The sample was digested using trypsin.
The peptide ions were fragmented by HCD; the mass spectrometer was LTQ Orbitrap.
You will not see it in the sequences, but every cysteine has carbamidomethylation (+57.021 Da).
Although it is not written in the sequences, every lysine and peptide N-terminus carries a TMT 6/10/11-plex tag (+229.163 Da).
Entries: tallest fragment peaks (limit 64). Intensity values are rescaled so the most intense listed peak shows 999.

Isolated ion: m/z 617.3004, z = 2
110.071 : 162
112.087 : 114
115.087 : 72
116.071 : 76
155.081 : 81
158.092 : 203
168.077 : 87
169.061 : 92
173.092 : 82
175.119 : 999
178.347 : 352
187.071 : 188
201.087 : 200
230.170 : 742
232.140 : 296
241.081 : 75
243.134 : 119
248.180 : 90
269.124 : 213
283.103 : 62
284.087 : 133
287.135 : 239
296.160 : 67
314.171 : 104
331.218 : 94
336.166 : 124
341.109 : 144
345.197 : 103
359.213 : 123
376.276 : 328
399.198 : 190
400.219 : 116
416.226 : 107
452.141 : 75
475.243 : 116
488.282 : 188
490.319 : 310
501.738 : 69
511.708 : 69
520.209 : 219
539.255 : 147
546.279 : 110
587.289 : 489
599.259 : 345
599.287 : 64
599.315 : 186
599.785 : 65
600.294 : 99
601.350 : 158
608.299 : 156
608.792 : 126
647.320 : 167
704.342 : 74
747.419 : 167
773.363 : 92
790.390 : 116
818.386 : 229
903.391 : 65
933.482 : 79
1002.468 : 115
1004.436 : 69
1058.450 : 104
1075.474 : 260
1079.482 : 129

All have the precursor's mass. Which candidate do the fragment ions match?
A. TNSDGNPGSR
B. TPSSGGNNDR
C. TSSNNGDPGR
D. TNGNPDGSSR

A fits best.

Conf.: high
Annotation:
m/z 175.119: y1
m/z 416.226: y4
m/z 587.289: y6
m/z 903.391: y9
m/z 331.218: b1
m/z 647.320: b4
m/z 704.342: b5
m/z 818.386: b6
m/z 158.092: y1-NH3
m/z 399.198: y4-NH3
m/z 790.390: a6
m/z 608.299: parent-H2O++
m/z 608.792: parent-NH3++
m/z 269.124: internal GNP
m/z 112.087: imm. R-NH3
m/z 230.170: whole tag